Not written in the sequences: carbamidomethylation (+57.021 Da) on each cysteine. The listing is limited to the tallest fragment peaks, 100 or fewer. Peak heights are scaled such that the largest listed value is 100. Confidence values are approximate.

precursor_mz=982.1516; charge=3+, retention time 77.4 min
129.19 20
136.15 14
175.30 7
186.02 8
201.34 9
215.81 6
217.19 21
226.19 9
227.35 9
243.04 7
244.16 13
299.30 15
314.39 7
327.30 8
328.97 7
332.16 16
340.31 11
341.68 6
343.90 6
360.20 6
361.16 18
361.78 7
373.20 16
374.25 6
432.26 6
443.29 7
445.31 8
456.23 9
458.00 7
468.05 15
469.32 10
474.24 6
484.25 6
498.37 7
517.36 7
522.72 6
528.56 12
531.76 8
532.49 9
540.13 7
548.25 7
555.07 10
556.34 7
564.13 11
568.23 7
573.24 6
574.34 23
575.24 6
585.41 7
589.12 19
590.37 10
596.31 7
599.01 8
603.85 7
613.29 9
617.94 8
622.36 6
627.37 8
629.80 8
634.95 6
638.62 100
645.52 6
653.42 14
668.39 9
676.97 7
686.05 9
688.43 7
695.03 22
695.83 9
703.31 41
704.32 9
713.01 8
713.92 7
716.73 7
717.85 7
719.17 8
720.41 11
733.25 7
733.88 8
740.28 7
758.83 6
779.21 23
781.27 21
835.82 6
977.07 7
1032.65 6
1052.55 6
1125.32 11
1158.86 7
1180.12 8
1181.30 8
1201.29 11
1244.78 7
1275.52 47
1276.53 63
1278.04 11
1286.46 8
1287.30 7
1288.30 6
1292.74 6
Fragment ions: 361.16 -> y2, 517.36 -> y4, 574.34 -> y5, 703.31 -> y6, 1275.52 -> y11, 638.62 -> y11++, 695.03 -> y12++, 186.02 -> b2, 540.13 -> b5, 653.42 -> b6, 327.30 -> b6++, 781.27 -> b7, 564.13 -> b10++, 613.29 -> b11++, 779.21 -> b14++, 1292.74 -> b24++, 443.29 -> y3-NH3, 556.34 -> y5-H2O, 575.24 -> y5 13C, 704.32 -> y6 13C
Likeliest peptide: GQKPELQMLTVSEDLPFDNVEGGVWR (prob. 0.99)
PTMs: none | Elemental formula: C130H202N34O42S | Theoretical neutral mass: 2943.4437 Da | Share of listed intensity explained: 35% | Precursor neutral mass: 2943.433 Da | Stretches of unproven order: G1-Q2, K3-E5, M8-T10, S12-D14, P16-V20, G23-V24, W25-R26

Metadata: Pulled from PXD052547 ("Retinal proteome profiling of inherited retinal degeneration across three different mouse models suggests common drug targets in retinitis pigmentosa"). This one is from Mus musculus. Sample conditions: material: retina; genotype: RhoP23H/WT heterozygous; health: retinitis pigmentosa model (autosomal dominant). Protease for the digest: trypsin. Acquisition: HCD on Orbitrap Fusion Lumos. The fragment scans are low resolution (about ±0.5 m/z).